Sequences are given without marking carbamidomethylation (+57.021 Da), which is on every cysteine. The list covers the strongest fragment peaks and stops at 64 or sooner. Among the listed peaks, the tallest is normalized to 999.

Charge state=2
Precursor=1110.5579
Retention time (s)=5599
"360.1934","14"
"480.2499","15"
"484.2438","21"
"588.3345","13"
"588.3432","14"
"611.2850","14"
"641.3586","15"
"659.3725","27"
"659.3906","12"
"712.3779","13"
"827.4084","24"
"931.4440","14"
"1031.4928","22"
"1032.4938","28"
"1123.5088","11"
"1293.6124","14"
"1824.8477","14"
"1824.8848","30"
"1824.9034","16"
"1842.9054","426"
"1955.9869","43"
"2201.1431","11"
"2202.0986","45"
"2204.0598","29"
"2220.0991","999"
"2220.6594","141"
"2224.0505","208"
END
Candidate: YTIPLASDQSLGFDFNIYR
Assignment confidence: 90%
Mods: none
Molecular formula: C103H150N24O31
Calculated mass: 2219.0899 Da
Precursor error: +5.1 ppm
Cleavage: one end was not made by the enzyme
Order not shown by the fragments: Y1-T2, P4-L5, S7-L11, G12-F13, F15-R19
Assignments:
- b3-18, 360.1934
- int. PLASD, 484.2438
- b5, 588.3432
- b6-18, 641.3586
- b6, 659.3725
- y5, 712.3779
- y6, 827.4084
- y8, 1031.4928
- y8 iso1, 1032.4938
- y16-18, 1824.8848
- y16, 1842.9054
- y17, 1955.9869
- precursor, 2220.0991

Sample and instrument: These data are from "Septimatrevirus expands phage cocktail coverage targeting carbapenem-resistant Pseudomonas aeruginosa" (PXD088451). Proteins extracted in SDT buffer at 95°C, FASP digestion with trypsin, peptides extracted with formic acid/acetonitrile into PEG-preloaded vials; nanoLC (RSLC, 2-column, 108 min) DDA on timsTOF HT. Proteins were cut into peptides with trypsin. Acquisition was done on timsTOF HT.